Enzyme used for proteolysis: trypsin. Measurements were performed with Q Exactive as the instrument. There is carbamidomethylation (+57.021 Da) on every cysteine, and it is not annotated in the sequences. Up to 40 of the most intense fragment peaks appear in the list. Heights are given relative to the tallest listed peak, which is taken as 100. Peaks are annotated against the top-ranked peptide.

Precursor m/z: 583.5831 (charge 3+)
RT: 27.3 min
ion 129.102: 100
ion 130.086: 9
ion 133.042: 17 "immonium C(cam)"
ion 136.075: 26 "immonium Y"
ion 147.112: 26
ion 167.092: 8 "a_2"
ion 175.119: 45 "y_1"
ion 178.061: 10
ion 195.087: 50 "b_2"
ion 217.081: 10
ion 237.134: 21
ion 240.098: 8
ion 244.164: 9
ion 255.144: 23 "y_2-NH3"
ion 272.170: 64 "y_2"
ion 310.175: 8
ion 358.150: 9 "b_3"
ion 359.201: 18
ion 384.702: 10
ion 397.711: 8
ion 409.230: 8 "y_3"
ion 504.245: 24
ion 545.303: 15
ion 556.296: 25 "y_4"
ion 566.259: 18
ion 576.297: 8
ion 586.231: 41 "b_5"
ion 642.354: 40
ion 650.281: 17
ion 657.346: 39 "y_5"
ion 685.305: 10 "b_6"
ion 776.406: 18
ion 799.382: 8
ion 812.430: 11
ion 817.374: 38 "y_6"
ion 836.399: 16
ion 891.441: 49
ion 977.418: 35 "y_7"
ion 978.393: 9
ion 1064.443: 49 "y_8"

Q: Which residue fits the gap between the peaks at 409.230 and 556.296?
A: The interval measures 147.066 and matches phenylalanine (F), residue mass 147.068.

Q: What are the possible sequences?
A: GHYNNVSCCTFHPR, almost certain

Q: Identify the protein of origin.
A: Coatomer subunit alpha (MEDL_15954, A0A8S3R8A1), residues 302 to 315; it is shared, with other genes numbering 1.

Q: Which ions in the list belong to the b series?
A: b2, b3, b5 and b6.

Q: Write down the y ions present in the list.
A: y1, y2, y3, y4, y5, y6, y7 and y8.

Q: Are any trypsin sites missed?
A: Missed cleavages: none.